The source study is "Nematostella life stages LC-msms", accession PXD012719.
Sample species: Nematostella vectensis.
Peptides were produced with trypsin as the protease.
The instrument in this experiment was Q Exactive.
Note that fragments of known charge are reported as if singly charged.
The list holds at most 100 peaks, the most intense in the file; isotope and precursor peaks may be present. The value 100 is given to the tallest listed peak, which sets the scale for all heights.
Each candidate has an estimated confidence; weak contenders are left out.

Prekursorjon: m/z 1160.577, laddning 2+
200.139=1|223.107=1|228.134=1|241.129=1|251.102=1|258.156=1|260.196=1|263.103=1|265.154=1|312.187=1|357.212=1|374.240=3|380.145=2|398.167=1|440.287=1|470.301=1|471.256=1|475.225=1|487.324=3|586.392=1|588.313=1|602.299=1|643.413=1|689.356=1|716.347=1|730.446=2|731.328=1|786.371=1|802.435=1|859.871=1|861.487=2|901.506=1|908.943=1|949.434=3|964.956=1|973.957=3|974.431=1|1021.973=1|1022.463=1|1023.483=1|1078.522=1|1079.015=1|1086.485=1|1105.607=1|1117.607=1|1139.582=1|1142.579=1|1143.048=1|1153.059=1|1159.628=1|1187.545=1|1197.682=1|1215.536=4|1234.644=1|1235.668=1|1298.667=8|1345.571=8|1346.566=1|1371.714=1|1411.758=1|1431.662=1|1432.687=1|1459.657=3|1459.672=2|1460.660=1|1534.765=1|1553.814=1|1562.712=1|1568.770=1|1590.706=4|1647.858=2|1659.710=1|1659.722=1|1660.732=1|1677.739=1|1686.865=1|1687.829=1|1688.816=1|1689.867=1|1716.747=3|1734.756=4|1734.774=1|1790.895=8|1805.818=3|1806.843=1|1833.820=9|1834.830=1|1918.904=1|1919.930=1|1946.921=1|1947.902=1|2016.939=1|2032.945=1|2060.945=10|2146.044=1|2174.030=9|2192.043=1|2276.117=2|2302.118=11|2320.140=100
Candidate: TREGNDLYHEMIMSGVINLK, high, 99%
Theoretical neutral mass: 2319.1351 Da
Protein: ATP synthase subunit beta (NEMVEDRAFT_v1g230667, A7SPP0)
Residues: 128-147
Precursor neutral mass: 2319.139 Da
Residues whose order the peaks leave open: T1-R2, E3-D6, M11-I12
Peak annotations:
- y2, 260.196
- y3, 374.240
- y4, 487.324
- y5, 586.392
- y6, 643.413
- y7, 730.446
- y8, 861.487
- y10, 1105.607
- y11, 1234.644
- y12, 1371.714
- y13, 1534.765
- y14, 1647.858
- b2, 258.156
- b7, 786.371
- b8, 949.434
- b9, 1086.485
- b10, 1215.536
- b12, 1459.657
- b13, 1590.706
- b14, 1677.739
- b15, 1734.756
- b16, 1833.820
- b17, 1946.921
- b17^2, 973.957
- b18, 2060.945
- b19, 2174.030
- y3-17, 357.212
- y4-17, 470.301
- y18-17^2, 1023.483
- b2-17, 241.129
- b14-18, 1659.722
- b15-18, 1716.747
- b17-18^2, 964.956
- b18-18^2, 1021.973
- b19-18^2, 1078.522
- a10, 1187.545
- a12, 1431.662
- a13, 1562.712
- a16, 1805.818
- a17, 1918.904
- a18, 2032.945
- a19, 2146.044
- parent, 2320.140
- int VINL, 440.287
- b19-18^2 13C, 1079.015
- b12 13C, 1460.660
- b14-18 13C, 1660.732
- b16 13C, 1834.830